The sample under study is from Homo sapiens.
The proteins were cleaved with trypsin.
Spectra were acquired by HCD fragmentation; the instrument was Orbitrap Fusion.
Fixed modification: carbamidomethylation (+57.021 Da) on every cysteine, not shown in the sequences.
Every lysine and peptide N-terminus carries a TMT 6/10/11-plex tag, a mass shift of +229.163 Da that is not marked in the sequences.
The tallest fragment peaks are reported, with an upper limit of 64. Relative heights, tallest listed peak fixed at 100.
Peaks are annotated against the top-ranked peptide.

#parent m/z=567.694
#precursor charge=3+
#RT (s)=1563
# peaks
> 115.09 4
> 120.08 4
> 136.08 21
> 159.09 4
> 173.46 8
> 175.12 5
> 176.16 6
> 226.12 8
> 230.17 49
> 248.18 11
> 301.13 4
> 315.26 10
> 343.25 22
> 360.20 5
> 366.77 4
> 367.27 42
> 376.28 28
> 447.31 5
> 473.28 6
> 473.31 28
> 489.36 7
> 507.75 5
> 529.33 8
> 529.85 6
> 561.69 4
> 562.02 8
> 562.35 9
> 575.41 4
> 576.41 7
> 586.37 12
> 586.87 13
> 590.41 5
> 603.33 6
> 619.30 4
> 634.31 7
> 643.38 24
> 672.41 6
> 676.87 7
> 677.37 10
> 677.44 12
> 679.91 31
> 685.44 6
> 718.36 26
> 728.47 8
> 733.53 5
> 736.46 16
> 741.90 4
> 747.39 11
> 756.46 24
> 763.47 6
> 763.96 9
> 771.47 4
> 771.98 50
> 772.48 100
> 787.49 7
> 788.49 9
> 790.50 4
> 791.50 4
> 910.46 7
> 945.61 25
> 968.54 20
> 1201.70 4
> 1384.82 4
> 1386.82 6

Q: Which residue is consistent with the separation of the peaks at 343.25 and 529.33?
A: Peak-to-peak difference 186.08; matches tryptophan (W), residue mass 186.08.

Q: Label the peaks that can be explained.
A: y1+ +K 376.28, y2+ +K 733.53, y2++ 367.27, y4+ +PD 945.61, y4++ 473.31, y5++ +I 529.85, y6++ +N 586.87, y7++ +W 679.91, b1+ +L 343.25, b2+ +W 529.33, b3+ +N 643.38, b4+ +I 756.46, b6+ +PD 968.54, a1+ 315.26, a4+ 728.47, prec-H2O+++ 561.69, prec-NH3+++ 562.02, imm. W 159.09, tag ion 230.17, prec-NH3+++ isotope 562.35

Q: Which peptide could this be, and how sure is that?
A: LWNIPDKK, probability 99%